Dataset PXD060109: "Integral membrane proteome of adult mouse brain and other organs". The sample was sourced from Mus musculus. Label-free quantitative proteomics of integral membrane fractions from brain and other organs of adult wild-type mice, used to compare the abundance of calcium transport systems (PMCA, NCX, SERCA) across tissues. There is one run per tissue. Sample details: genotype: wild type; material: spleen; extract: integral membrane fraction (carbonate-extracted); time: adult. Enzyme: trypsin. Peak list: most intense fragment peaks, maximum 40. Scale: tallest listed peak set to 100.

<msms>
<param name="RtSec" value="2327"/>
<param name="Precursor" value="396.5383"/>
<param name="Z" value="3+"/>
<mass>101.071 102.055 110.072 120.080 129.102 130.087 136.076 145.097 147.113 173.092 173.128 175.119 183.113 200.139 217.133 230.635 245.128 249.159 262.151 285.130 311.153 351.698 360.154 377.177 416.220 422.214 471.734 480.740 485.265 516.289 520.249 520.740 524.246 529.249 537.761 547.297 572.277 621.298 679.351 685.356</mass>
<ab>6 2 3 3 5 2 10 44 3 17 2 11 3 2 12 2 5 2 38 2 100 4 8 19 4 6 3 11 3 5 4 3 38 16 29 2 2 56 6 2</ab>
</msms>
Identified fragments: 102.055 E immonium; 175.119 y1; 200.139 a2; 230.635 y3^2+; 351.698 y5^2+; 416.220 y6^2+; 471.734 y7-18^2+; 480.740 y7^2+; 529.249 y8-17^2+; 537.761 y8^2+; 572.277 y4-17; 685.356 y5-17
Possible identities:
* LNEELERER	very high, 99%
PTMs: none
Monoisotopic mass: 1186.5942 Da
Error: -1.0 ppm
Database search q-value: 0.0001
Protein's organism: Mus musculus